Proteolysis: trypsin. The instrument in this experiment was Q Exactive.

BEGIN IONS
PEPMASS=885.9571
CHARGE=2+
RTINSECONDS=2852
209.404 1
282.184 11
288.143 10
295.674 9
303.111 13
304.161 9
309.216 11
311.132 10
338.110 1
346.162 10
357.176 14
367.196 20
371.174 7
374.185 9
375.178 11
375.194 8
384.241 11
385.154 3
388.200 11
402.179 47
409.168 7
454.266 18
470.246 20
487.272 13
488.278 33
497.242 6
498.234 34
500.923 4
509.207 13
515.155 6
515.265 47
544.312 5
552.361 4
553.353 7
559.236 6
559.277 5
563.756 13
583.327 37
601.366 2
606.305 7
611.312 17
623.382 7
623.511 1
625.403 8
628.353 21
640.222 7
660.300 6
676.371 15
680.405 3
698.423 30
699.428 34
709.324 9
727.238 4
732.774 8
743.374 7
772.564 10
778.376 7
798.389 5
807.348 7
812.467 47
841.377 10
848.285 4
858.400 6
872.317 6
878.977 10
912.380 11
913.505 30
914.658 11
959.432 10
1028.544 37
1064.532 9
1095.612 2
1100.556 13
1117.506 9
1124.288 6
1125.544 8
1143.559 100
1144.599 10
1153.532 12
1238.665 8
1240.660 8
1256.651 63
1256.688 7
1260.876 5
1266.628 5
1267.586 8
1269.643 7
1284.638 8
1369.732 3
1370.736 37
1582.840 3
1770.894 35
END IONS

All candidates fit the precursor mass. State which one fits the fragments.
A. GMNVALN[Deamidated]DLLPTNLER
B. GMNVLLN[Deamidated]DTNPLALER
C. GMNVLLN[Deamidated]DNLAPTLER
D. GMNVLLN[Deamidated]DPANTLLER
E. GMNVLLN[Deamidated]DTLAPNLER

It's B: GMNVLLN[Deamidated]DTNPLALER.

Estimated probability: 99%
Fragment ions: y2+ = 304.161 | y4+ = 488.278 | y5+ = 601.366 | y6+ = 698.423 | y7+ = 812.467 | y8+ = 913.505 | y9+ = 1028.544 | y10+ = 1143.559 | y11+ = 1256.651 | y12+ = 1369.732 | y14+ = 1582.840 | b3+ = 303.111 | b4+ = 402.179 | b5+ = 515.265 | b6+ = 628.353 | b7+ = 743.374 | b8+ = 858.400 | b9+ = 959.432 | y6-H2O+ = 680.405 | y10-H2O+ = 1125.544 | y12-H2O++ = 676.371 | b4-NH3+ = 385.154 | b5-NH3+ = 498.234 | b6-NH3+ = 611.312 | b8-NH3+ = 841.377 | b11-NH3+ = 1153.532 | a4+ = 374.185 | a5+ = 487.272 | precursor+ = 1770.894